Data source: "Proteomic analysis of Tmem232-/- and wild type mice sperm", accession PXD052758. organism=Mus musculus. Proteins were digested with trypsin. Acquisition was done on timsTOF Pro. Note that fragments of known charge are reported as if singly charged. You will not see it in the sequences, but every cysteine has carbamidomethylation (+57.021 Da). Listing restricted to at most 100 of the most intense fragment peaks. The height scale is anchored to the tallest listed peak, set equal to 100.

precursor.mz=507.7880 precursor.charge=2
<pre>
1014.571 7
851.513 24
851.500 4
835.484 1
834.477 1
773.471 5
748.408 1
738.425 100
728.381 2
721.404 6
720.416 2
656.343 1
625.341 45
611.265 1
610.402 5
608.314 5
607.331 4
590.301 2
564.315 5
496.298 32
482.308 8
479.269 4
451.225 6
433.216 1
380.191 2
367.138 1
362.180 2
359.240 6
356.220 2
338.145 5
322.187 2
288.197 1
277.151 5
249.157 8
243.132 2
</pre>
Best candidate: YLLEHAIR, 99%
Modified residues: none
Calculated mass: 1013.5658 Da
Share of listed intensity explained: 86%
Cleavages seen: 5 of 7
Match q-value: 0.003
Order not fixed by the main ion series: A6-R8
Peak annotations: internal LE (243.132) | a2 (249.157) | b2 (277.151) | internal HAI (322.187) | internal EHA (338.145) | internal LLE (356.220) | y3 (359.240) | internal LEH-H2O (362.180) | internal LEH (380.191) | y4-NH3 (479.269) | y4 (496.298) | y5-H2O (607.331) | y5-NH3 (608.314) | y5 (625.341) | b5 (656.343) | y6-H2O (720.416) | y6-NH3 (721.404) | y6 (738.425) | y7-NH3 (834.477) | y7 (851.513) | prec (1014.571)